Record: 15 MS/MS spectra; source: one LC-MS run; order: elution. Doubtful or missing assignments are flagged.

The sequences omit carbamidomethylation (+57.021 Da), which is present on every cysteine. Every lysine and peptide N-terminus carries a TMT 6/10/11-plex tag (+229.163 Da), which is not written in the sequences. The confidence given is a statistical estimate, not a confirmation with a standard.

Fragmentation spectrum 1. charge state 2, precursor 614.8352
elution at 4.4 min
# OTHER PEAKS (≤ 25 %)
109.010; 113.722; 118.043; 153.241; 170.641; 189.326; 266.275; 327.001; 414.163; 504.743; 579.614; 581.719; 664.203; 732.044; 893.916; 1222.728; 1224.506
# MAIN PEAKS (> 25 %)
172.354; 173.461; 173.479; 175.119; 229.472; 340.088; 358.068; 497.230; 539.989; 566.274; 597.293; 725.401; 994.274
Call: no confident match
Precursor neutral mass: 1227.656 Da

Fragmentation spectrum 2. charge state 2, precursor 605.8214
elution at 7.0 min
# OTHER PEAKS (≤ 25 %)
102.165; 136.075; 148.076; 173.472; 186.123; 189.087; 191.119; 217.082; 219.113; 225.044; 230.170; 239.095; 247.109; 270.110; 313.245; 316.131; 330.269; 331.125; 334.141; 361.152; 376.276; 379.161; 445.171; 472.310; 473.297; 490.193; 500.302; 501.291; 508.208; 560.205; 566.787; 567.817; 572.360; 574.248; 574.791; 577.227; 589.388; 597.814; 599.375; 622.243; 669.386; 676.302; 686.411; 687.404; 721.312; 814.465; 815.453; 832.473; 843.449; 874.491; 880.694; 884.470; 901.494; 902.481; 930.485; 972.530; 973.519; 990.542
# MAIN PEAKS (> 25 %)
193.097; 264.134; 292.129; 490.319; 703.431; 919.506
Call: unidentified
Precursor neutral mass: 1209.628 Da

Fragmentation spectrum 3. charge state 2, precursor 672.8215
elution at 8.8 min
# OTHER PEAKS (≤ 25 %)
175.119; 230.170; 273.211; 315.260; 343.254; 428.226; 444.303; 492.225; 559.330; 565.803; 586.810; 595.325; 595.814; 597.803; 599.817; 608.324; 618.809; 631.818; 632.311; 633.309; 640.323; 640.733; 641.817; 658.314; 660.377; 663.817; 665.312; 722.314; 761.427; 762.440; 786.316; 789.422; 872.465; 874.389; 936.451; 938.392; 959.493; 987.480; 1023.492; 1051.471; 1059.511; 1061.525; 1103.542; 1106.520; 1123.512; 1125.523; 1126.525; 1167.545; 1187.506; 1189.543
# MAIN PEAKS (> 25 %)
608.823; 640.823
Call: LTDTEM(ox)SM(ox)R
Match probability: 0.90
Formula: C50[13C]4H94N13[15N]O21S2 | Theoretical neutral mass: 1343.6264 Da | Precursor mass error: +1.5 ppm | Precursor neutral mass: 1343.628 Da
Fragment assignments: 175.119 y1; 786.316 y6; 343.254 b1; 444.303 b2; 559.330 b3; 660.377 b4; 789.422 b5; 936.451 b6; 1023.492 b7; 492.225 y4-CH4SO; 722.314 y6-CH4SO; 938.392 y8-CH4SO; 959.493 b7-CH4SO; 1106.520 b8-CH4SO; 315.260 a1; 761.427 a5; 640.823 precursor-CH4SO²⁺; 663.817 precursor-H2O²⁺; 230.170 cleaved tag

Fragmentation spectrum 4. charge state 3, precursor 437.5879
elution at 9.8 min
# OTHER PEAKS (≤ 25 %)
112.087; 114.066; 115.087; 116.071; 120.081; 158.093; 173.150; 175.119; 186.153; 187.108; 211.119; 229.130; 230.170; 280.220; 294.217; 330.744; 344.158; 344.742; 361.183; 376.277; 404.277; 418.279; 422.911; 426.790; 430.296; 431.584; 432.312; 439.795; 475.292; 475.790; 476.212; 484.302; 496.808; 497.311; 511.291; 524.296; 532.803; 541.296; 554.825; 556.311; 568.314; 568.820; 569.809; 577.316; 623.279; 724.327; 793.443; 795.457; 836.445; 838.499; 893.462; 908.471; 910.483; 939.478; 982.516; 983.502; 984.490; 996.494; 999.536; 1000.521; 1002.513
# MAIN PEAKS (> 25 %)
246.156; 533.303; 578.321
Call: KTFDDAR
Match probability: 0.95
Formula: C52[13C]8H97N13[15N]2O17 | Theoretical neutral mass: 1309.7396 Da | Precursor mass error: +1.7 ppm | Precursor neutral mass: 1309.742 Da
Fragment assignments: 175.119 y1; 246.156 y2; 361.183 y3; 476.212 y4; 623.279 y5; 724.327 y6; 294.217 b1²⁺; 344.742 b2²⁺; 418.279 b3²⁺; 475.790 b4²⁺; 533.303 b5²⁺; 568.820 b6²⁺; 158.093 y1-NH3; 229.130 y2-NH3; 344.158 y3-NH3; 524.296 b5-H2O²⁺; 431.584 precursor-H2O³⁺; 112.087 imm. R-NH3; 120.081 imm. F; 230.170 cleaved tag

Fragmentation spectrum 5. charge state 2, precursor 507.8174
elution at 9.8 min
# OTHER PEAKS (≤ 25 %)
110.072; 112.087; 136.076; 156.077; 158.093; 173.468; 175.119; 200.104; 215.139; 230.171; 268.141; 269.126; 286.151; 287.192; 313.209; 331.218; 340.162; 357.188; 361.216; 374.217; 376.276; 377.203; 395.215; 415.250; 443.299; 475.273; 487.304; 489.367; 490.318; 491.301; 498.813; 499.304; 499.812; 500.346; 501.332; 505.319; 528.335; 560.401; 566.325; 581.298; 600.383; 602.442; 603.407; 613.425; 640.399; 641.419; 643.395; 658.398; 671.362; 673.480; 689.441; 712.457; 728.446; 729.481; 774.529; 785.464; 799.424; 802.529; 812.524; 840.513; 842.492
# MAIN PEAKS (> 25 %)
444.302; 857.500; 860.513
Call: GQIIAQR
Match probability: 0.90
Formula: C41[13C]4H80N13[15N]O12 | Theoretical neutral mass: 1013.6185 Da | Precursor mass error: +1.8 ppm | Precursor neutral mass: 1013.620 Da
Fragment assignments: 175.119 y1; 374.217 y3; 487.304 y4; 600.383 y5; 728.446 y6; 287.192 b1; 415.250 b2; 528.335 b3; 641.419 b4; 712.457 b5; 840.513 b6; 158.093 y1-NH3; 286.151 y2-NH3; 357.188 y3-NH3; 500.346 a3; 613.425 a4; 812.524 a6; 498.813 precursor-H2O²⁺; 499.304 precursor-NH3²⁺; 112.087 imm. R-NH3; 230.171 cleaved tag

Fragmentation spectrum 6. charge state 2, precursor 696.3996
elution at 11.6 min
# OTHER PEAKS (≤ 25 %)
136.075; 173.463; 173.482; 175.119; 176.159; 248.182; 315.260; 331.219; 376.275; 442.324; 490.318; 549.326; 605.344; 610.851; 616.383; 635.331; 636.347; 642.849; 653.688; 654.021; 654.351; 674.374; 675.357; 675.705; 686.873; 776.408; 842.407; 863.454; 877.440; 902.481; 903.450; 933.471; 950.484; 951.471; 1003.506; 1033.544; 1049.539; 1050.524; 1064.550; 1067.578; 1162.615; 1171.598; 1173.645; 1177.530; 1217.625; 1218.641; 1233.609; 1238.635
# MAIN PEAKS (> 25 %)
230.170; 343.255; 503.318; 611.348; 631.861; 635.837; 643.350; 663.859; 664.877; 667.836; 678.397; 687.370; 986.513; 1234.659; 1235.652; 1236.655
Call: IVSSGNDNK
Match probability: 0.90
Formula: C53[13C]8H104N14[15N]2O20 | Theoretical neutral mass: 1390.7822 Da | Precursor mass error: +1.8 ppm | Precursor neutral mass: 1390.785 Da
Fragment assignments: 376.275 y1; 490.318 y2; 605.344 y3; 776.408 y5; 863.454 y6; 950.484 y7; 1049.539 y8; 343.255 b1; 442.324 b2; 616.383 b4; 902.481 b7; 315.260 a1; 230.170 cleaved tag

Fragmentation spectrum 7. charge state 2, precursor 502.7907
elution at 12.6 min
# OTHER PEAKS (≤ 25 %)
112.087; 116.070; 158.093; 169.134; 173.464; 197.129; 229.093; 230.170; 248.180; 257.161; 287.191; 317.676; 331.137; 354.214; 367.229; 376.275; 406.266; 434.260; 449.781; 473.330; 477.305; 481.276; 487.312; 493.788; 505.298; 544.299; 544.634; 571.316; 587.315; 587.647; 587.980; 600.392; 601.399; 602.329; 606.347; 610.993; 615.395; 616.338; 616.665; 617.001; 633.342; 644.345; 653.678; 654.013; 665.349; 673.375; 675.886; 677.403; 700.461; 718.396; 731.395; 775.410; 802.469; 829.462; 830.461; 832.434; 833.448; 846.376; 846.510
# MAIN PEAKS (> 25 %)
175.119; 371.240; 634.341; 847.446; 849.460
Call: GFAEPVR
Match probability: 0.80
Precursor neutral mass: 1003.567 Da
Fragment assignments: 175.119 y1; 371.240 y3; 571.316 y5; 718.396 y6; 287.191 b1; 434.260 b2; 505.298 b3; 634.341 b4; 731.395 b5; 830.461 b6; 158.093 y1-NH3; 257.161 y2-NH3; 354.214 y3-NH3; 406.266 a2; 477.305 a3; 606.347 a4; 802.469 a6; 493.788 precursor-H2O²⁺; 169.134 internal-PV-CO; 197.129 internal-PV; 112.087 imm. R-NH3; 230.170 cleaved tag

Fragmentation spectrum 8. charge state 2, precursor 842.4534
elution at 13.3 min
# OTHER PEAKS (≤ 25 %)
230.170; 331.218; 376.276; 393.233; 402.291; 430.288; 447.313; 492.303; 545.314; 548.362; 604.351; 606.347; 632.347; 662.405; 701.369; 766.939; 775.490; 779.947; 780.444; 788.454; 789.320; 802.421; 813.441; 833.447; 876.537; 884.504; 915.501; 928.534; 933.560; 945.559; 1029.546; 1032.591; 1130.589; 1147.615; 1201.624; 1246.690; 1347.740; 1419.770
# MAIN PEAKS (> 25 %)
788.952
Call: no confident match
Precursor neutral mass: 1682.892 Da

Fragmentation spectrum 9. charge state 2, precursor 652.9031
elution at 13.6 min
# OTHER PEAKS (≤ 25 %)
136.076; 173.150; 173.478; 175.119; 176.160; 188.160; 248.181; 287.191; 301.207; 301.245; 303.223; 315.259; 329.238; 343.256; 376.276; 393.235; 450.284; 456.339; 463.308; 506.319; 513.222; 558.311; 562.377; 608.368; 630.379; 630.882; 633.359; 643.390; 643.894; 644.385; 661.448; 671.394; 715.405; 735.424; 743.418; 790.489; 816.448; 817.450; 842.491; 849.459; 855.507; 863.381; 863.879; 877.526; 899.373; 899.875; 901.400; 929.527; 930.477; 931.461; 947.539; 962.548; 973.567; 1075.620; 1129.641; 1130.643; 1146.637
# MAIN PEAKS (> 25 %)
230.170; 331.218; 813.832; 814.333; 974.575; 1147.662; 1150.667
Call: IINSNASK
Match probability: 0.70
Precursor neutral mass: 1303.792 Da
Fragment assignments: 376.276 y1; 463.308 y2; 735.424 y5; 849.459 y6; 962.548 y7; 343.256 b1; 456.339 b2; 842.491 b6; 929.527 b7; 630.379 y4-H2O; 315.259 a1; 643.894 precursor-H2O²⁺; 644.385 precursor-NH3²⁺; 230.170 cleaved tag

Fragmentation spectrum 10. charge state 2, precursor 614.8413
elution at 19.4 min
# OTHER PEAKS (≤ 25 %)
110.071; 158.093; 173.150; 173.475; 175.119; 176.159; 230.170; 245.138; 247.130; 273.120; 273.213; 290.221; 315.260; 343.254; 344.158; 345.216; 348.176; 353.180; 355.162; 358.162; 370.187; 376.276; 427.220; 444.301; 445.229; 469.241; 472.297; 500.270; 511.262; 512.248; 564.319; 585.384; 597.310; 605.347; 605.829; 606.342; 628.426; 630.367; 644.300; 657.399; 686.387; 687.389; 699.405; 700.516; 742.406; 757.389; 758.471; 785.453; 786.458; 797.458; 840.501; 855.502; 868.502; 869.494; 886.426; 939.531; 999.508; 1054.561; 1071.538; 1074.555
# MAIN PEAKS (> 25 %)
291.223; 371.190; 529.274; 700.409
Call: LELDPAADR
Match probability: 0.99
Formula: C50[13C]4H90N13[15N]O18 | Theoretical neutral mass: 1227.6662 Da | Precursor mass error: +1.5 ppm | Precursor neutral mass: 1227.668 Da
Fragment assignments: 175.119 y1; 529.274 y5; 644.300 y6; 757.389 y7; 886.426 y8; 343.254 b1; 472.297 b2; 585.384 b3; 700.409 b4; 797.458 b5; 868.502 b6; 939.531 b7; 1054.561 b8; 158.093 y1-NH3; 273.120 y2-NH3; 344.158 y3-NH3; 511.262 y5-H2O; 512.248 y5-NH3; 370.187 y7-H2O²⁺; 315.260 a1; 444.301 a2; 840.501 a6; 355.162 internal-DPAA; 358.162 internal-ELD; 230.170 cleaved tag

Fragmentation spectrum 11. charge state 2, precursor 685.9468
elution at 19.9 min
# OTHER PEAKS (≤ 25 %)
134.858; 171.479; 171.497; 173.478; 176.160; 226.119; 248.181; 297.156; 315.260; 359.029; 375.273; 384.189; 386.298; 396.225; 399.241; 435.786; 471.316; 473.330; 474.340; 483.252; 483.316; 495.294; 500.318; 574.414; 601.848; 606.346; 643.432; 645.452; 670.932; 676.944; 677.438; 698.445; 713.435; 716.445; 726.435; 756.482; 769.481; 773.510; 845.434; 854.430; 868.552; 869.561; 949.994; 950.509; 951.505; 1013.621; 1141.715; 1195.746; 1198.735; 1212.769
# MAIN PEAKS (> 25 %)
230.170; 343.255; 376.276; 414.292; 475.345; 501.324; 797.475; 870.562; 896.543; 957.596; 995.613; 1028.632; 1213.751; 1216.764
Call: LASPQAVVK
Match probability: 0.90
Formula: C57[13C]8H113N13[15N]2O16 | Theoretical neutral mass: 1369.8699 Da | Precursor mass error: +6.7 ppm | Precursor neutral mass: 1369.879 Da
Fragment assignments: 376.276 y1; 475.345 y2; 574.414 y3; 645.452 y4; 773.510 y5; 870.562 y6; 435.786 y6²⁺; 957.596 y7; 1028.632 y8; 343.255 b1; 414.292 b2; 501.324 b3; 726.435 b5; 797.475 b6; 896.543 b7; 995.613 b8; 756.482 y5-NH3; 483.316 b3-H2O; 315.260 a1; 386.298 a2; 473.330 a3; 698.445 a5; 769.481 a6; 868.552 a7; 676.944 precursor-H2O²⁺; 226.119 internal-PQ; 297.156 internal-PQA; 384.189 internal-ASPQ; 396.225 internal-PQAV; 495.294 internal-PQAVV; 230.170 cleaved tag

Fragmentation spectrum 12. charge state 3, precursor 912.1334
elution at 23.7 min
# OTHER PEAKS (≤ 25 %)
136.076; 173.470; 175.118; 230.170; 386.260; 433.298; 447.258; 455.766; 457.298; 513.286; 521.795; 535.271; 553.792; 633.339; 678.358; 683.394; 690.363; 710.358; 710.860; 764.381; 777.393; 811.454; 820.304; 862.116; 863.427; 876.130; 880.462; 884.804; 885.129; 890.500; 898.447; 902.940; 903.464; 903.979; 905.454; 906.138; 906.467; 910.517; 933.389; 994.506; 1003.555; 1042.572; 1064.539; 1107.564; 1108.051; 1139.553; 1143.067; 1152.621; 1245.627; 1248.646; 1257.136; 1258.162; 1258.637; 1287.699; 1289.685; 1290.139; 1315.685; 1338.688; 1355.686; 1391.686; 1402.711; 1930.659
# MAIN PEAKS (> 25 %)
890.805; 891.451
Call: GVAPEQVNAGYPTDVFVGM(ox)RPER
Match probability: 0.90
Formula: C117[13C]4H189N32[15N]O37S | Theoretical neutral mass: 2733.3747 Da | Precursor mass error: +1.3 ppm | Precursor neutral mass: 2733.378 Da
Fragment assignments: 175.118 y1; 553.792 y9²⁺; 710.358 y12²⁺; 1139.553 y20²⁺; 386.260 b2; 457.298 b3; 683.394 b5; 811.454 b6; 910.517 b7; 1152.621 b10; 1315.685 b11; 521.795 y9-CH4SO²⁺; 678.358 y12-CH4SO²⁺; 1287.699 a11; 890.805 precursor-CH4SO³⁺; 906.138 precursor-H2O³⁺; 906.467 precursor-NH3³⁺; 136.076 imm. Y; 230.170 cleaved tag; 710.860 y12²⁺ 13C

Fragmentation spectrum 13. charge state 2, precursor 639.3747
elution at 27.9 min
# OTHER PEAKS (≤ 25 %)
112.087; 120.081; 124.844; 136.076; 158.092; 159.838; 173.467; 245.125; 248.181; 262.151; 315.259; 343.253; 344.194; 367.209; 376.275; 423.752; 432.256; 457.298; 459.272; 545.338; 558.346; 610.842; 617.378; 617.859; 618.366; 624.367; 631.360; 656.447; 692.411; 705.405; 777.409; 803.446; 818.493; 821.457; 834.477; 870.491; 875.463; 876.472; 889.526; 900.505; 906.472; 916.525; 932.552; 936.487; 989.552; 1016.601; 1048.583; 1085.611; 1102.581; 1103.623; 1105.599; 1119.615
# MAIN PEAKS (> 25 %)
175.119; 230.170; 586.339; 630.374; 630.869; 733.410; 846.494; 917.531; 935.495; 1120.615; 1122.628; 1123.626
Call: LNEFLAVSR
Match probability: 0.99
Formula: C55[13C]4H97N14[15N]O16 | Theoretical neutral mass: 1276.7342 Da | Precursor mass error: +0.5 ppm | Precursor neutral mass: 1276.735 Da
Fragment assignments: 175.119 y1; 262.151 y2; 432.256 y4; 545.338 y5; 692.411 y6; 821.457 y7; 935.495 y8; 343.253 b1; 457.298 b2; 586.339 b3; 733.410 b4; 846.494 b5; 917.531 b6; 1016.601 b7; 1103.623 b8; 158.092 y1-NH3; 245.125 y2-NH3; 344.194 y3-NH3; 803.446 y7-H2O; 900.505 b6-NH3; 1085.611 b8-H2O; 315.259 a1; 558.346 a3; 818.493 a5; 630.374 precursor-H2O²⁺; 630.869 precursor-NH3²⁺; 112.087 imm. R-NH3; 120.081 imm. F; 230.170 cleaved tag

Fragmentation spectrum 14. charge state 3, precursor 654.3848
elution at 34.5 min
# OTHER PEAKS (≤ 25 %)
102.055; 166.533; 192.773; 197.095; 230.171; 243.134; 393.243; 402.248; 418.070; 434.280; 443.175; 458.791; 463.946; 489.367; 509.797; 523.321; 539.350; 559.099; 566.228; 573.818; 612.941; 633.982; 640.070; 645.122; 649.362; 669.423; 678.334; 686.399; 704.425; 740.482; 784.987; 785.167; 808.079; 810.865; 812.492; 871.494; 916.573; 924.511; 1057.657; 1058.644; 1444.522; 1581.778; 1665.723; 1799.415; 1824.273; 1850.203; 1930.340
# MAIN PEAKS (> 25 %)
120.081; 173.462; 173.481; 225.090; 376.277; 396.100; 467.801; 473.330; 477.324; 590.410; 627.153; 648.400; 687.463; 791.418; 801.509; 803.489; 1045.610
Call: no confident match
Precursor neutral mass: 1960.133 Da

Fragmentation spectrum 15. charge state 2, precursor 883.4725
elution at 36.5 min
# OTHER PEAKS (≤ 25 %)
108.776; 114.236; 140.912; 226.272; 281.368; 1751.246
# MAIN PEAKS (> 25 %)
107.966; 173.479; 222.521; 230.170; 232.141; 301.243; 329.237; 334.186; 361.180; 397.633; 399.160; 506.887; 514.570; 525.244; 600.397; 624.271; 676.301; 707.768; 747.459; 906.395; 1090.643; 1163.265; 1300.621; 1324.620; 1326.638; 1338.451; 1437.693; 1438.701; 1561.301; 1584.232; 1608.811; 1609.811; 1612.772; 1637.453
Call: VLGTFITEWEEGR
Match probability: 0.95
Formula: C78[13C]4H125N18[15N]O24 | Theoretical neutral mass: 1764.9249 Da | Precursor mass error: +3.1 ppm | Precursor neutral mass: 1764.930 Da
Fragment assignments: 232.141 y2; 361.180 y3; 676.301 y5; 906.395 y7; 1324.620 y11; 1437.693 y12; 329.237 b1; 600.397 b4; 747.459 b5; 1090.643 b8; 301.243 a1; 230.170 cleaved tag; 1438.701 y12 13C

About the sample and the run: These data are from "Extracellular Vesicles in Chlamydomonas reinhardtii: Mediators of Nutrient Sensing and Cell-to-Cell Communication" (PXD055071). organism=Chlamydomonas reinhardtii. The sample: material: extracellular vesicles from culture medium. Digested with trypsin. Instrument and fragmentation method: Orbitrap Fusion, HCD.